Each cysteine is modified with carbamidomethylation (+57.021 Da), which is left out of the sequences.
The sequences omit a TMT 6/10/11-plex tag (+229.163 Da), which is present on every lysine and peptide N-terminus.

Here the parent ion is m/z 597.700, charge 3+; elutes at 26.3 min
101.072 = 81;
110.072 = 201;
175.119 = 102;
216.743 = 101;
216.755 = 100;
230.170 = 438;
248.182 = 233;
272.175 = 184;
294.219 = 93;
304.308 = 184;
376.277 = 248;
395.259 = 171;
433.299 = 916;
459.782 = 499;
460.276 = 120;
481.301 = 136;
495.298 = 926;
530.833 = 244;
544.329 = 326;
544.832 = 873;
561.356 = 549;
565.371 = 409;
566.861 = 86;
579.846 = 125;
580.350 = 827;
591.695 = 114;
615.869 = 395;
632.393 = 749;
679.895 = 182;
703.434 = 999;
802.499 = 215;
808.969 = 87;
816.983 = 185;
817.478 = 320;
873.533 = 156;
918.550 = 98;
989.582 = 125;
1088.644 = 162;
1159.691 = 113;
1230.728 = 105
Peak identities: imm Q = 101.07, tag ion = 230.17, b1++ = 294.22, y1 = 376.28, b3++ = 395.26, y2 = 433.30, b4++ = 459.78, b5++ = 495.30, y3-NH3 = 544.33, b6++ = 544.83, y3 = 561.36, b7++ = 580.35, parent-H2O+++ = 591.70, b8++ = 615.87, y4 = 632.39, b9++ = 679.90, y5 = 703.43, y6 = 802.50, y7 = 873.53, b4 = 918.55, b5 = 989.58, b6 = 1088.64, b7 = 1159.69, b8 = 1230.73
Call: KAMEAVAAQGK [secure, 99%]
PTMs: only the fixed ones | Chemical formula: C70[13C]12H142N17[15N]3O21S | Bond coverage: 9 of 10 | Precursor neutral mass: 1790.078 Da

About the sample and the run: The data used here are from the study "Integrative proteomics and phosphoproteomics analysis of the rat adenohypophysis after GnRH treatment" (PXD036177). Species of origin: Rattus norvegicus. The sample: material: adenohypophysis; multiplexed conditions: negative control and GnRH (gonadorelin) treated. Protein digestion was performed with trypsin. The peptide ions were fragmented by HCD; the mass spectrometer was Q Exactive HF.